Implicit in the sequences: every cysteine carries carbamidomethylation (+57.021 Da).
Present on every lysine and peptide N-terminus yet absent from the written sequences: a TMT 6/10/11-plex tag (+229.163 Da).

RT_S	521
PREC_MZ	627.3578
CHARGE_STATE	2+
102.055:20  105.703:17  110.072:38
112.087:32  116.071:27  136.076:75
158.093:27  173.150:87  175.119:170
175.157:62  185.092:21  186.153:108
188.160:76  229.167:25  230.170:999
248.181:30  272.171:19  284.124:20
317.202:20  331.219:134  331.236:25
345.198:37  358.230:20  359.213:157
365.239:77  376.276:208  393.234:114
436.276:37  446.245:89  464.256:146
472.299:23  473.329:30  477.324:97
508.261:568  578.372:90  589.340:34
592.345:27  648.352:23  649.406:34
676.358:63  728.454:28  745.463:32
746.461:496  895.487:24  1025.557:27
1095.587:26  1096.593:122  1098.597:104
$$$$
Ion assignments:
- whole tag, 230.170
- b2, 508.261
- y5, 746.461
- y1, 376.276
- b1, 393.234
- y2, 477.324
- y3, 578.372
- a1, 365.239
- immonium Y, 136.076
- y4, 649.406
- y5-H2O, 728.454
- int(DPA), 284.124
Best hit: YDPATTK
Confidence in the match: very strong
Also possible: n/a
Mods: only the fixed ones; Elemental formula: C51[13C]8H94N10[15N]2O17; Calculated mass: 1252.7069 Da; Explained intensity: 59%; Cleavages seen: 6 of 6; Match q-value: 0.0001; Protein match: Carbonic anhydrase (cahz, Q92051); Residues: 51-57; Protein's organism: Danio rerio

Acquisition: Taxonomy: Danio rerio. The sample: material: testis; time: 21 days exposure. Digest: trypsin. The instrument was Q Exactive.